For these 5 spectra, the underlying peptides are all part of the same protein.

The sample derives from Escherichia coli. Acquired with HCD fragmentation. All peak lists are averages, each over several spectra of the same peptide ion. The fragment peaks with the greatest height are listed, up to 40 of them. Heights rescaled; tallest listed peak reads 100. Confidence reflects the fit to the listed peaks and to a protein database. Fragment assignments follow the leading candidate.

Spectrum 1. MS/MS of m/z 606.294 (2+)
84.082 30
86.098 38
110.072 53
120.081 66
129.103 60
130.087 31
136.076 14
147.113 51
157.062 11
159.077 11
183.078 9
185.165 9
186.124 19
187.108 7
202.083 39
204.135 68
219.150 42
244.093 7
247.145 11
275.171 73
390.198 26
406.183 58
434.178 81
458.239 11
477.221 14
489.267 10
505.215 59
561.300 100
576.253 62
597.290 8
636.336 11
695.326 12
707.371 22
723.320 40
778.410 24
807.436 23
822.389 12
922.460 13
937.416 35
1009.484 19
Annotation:
y(1) +K	147.113
y(2) +G	204.135
y(3) +A	275.171
y(4) +D	390.198
y(5) +V	489.267
y(6) +F	636.336
y(7) +A	707.371
y(8) +A	778.410
y(9)++ +H	458.239
b(2) +Q[-17.0265]A	183.078
b(5) +GGH	434.178
b(6) +A	505.215
b(7) +A	576.253
b(8) +F	723.320
b(9) +V	822.389
b(10) +D	937.416
y(1)-H2O	129.103
y(1)-NH3	130.087
y(2)-H2O	186.124
y(2)-NH3	187.108
a(5)	406.183
a(6)	477.221
a(8)	695.326
p-H2O++	597.290
internal FV-CO	219.150
internal DAG	244.093
internal FV	247.145
K-NH3 immonium	84.082
H immonium	110.072
F immonium	120.081
Call: Q[-17.0265]AGGHAAFVDAGK [99%]

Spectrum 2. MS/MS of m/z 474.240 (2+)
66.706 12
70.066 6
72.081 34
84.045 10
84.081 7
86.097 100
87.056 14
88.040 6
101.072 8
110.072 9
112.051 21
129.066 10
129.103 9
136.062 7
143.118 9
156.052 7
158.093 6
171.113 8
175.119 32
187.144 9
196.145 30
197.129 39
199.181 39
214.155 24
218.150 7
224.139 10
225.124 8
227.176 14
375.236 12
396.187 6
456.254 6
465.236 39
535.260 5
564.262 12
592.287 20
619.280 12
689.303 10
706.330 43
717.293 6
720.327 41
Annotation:
y(1) +R	175.119
y(3) +TV	375.236
y(5) +GC[+57.0215]	592.287
y(6) +N	706.330
y(1)-NH3	158.093
y(6)-NH3	689.303
b(2)-H2O	224.139
b(2)-NH3	225.124
b(4)-NH3	396.187
a(1)	101.072
a(2)	214.155
p-H2O++	465.236
V immonium	72.081
Q-NH3 immonium	84.045
L/I immonium	86.097
N immonium	87.056
Call: QINGC[+57.0215]TVR [99%]

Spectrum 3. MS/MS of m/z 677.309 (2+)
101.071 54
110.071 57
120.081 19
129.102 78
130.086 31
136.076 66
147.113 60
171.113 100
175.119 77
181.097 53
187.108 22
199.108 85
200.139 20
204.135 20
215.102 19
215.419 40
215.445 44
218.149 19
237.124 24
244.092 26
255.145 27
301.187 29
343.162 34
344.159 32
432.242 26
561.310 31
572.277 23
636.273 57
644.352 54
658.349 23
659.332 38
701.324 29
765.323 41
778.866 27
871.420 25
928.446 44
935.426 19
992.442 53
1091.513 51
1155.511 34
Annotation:
y(1) +R	175.119
y(6)	636.273
y(7) +E	765.323
y(9) +GL	935.426
y(10) +G	992.442
y(11) +Y	1155.511
b(2) +PT	199.108
y(6)-CH4SO	572.277
y(7)-CH4SO	701.324
y(9)-CH4SO	871.420
y(10)-CH4SO	928.446
y(11)-CH4SO	1091.513
b(2)-H2O	181.097
b(3)-H2O	344.159
a(2)	171.113
internal EGG	244.092
Y immonium	136.076
Call: PTYGGLEGGAM[+15.9949]ER [99%]

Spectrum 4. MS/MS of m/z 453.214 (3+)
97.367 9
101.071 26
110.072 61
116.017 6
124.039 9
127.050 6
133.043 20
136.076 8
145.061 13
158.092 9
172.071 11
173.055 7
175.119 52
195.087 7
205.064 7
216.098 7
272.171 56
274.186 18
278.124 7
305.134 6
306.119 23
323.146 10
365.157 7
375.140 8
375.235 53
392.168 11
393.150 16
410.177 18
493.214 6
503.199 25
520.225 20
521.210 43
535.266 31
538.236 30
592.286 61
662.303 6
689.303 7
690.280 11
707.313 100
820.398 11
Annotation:
y(1) +R	175.119
y(2) +V	274.186
y(3) +T	375.235
y(4) +C[+57.0215]	535.266
y(5) +G	592.286
y(6) +N[+0.9840]	707.313
y(7) +I	820.398
b(3) +QGH	323.146
b(4) +S	410.177
b(5) +Q	538.236
y(6)-H2O	689.303
b(3)-H2O	305.134
b(3)-NH3	306.119
b(4)-H2O	392.168
b(4)-NH3	393.150
b(5)-H2O	520.225
b(5)-NH3	521.210
a(1)	101.071
a(2)	158.092
internal N[+0.9840]G-CO	145.061
internal N[+0.9840]G	173.055
internal GH	195.087
internal SQ	216.098
H immonium	110.072
C(cam) immonium	133.043
Call: QGHSQIN[+0.9840]GC[+57.0215]TVR [99%]

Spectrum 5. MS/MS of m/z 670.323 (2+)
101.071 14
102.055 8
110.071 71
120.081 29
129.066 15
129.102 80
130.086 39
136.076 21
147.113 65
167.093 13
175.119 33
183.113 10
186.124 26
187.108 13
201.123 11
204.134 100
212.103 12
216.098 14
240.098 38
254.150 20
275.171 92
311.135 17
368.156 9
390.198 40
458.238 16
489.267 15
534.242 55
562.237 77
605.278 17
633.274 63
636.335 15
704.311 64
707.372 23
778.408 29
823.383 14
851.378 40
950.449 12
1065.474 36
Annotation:
y(1) +K	147.113
y(2) +G	204.134
y(3) +A	275.171
y(4) +D	390.198
y(5) +V	489.267
y(6) +F	636.335
y(7) +A	707.372
y(8) +A	778.408
y(9)++ +H	458.238
b(2) +Q[-17.0265]Q	240.098
b(3) +A	311.135
b(4) +G	368.156
b(6) +GH	562.237
b(7) +A	633.274
b(8) +A	704.311
b(9) +F	851.378
b(10) +V	950.449
b(11) +D	1065.474
y(1)-H2O	129.102
y(1)-NH3	130.086
y(2)-H2O	186.124
y(2)-NH3	187.108
a(2)	212.103
a(6)	534.242
a(7)	605.278
a(9)	823.383
internal AG	129.066
Q immonium	101.071
H immonium	110.071
F immonium	120.081
Call: Q[-17.0265]QAGGHAAFVDAGK [99%]

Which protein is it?
Tryptophanase (tnaA, P0A853).

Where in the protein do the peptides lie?
QGHSQINGCTVR (140-151), QINGCTVR (144-151), PTYGGLEGGAMER (305-317), QQAGGHAAFVDAGK (353-366), QAGGHAAFVDAGK (354-366).

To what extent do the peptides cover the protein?
The covered part amounts to 39 of 471 residues (8%).